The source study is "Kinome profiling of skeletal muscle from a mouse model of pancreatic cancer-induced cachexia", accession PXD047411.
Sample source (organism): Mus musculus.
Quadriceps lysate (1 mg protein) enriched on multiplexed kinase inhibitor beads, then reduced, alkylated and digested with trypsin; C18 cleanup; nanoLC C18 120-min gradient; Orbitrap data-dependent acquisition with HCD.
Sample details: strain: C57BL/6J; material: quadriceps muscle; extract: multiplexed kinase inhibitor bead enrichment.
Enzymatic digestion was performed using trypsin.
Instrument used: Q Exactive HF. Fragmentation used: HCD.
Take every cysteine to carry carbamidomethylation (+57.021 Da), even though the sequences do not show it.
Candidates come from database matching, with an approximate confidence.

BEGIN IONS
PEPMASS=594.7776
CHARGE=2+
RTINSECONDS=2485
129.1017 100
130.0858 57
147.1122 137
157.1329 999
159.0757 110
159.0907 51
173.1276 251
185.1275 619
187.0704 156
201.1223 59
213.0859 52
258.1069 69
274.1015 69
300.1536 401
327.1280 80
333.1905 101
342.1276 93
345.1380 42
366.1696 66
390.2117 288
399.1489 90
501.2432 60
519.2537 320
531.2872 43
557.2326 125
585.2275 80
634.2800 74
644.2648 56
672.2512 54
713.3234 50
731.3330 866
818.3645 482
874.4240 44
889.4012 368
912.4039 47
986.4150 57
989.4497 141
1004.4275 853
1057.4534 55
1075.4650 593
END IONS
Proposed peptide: IADASPDEGWK, probability 99%
Theoretical neutral mass: 1187.5459 Da; Bonds covered: 10 of 10; Source protein: Titin (Ttn, A2ASS6); Protein positions: 20328-20338; Taxon: Mus musculus; Measured neutral mass: 1187.541 Da; Order not shown by the fragments: none
Interpreted peaks:
129.1017 → y1-H2O
130.0858 → y1-NH3
147.1122 → y1
157.1329 → a2
159.0757 → internal-AS
159.0907 → imm. W
185.1275 → b2
187.0704 → internal-AD
213.0859 → internal-PD
258.1069 → internal-ADA
274.1015 → internal-DAS
300.1536 → b3
333.1905 → y2
342.1276 → internal-PDE
345.1380 → internal-ADAS
366.1696 → y6^2
390.2117 → y3
399.1489 → internal-PDEG
501.2432 → y4-H2O
519.2537 → y4
585.2275 → internal-PDEGW
634.2800 → y5
713.3234 → y6-H2O
731.3330 → y6
818.3645 → y7
889.4012 → y8
986.4150 → y9-H2O
1004.4275 → y9
1057.4534 → y10-H2O
1075.4650 → y10